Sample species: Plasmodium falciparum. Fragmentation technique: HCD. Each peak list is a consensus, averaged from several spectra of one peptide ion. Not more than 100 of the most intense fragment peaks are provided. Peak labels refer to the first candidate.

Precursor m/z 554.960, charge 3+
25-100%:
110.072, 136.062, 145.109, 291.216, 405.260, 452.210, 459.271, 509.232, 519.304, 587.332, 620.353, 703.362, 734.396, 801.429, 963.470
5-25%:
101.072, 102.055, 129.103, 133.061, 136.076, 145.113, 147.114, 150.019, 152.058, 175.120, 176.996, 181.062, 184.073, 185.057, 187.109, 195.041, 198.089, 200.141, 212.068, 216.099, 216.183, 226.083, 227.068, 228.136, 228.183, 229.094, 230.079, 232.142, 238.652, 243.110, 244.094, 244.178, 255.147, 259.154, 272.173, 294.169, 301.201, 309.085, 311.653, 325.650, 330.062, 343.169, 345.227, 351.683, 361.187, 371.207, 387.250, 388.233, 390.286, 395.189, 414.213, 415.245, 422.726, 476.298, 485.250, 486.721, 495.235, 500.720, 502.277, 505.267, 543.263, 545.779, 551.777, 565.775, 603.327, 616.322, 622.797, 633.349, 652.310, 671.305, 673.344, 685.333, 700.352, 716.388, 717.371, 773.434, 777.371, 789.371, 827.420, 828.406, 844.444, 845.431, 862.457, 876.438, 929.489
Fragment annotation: y1 = 291.216, y2 = 405.260, y3 = 519.304, y5 = 734.396, tag ion = 145.109, b4 = 587.332, b3 = 459.271, b6 = 801.429, y4 = 620.353, immonium Q = 101.072, y5-NH3 = 717.371, y3-NH3 = 502.277, y6-NH3 = 845.431, y2-NH3 = 388.233, b5-NH3 = 685.333, int. QDV = 343.169, b2 = 345.227, b1 = 244.178, y6 = 862.457, y5-H2O = 716.388, y6-H2O²⁺ = 422.726, b7 = 929.489, a6 = 773.434, a1 = 216.183, y6-H2O = 844.444, y4-NH3 = 603.327, y2-H2O = 387.250
Proposed sequence: (+144.10)-VTNQDVQNTNNK(+144.10)
Estimated confidence: near certain
Molecular formula: C62[13C]6H115N21[15N]2O25
Calculated mass: 1661.8576 Da
Species: Plasmodium falciparum
Stretches of unproven order: D5-V6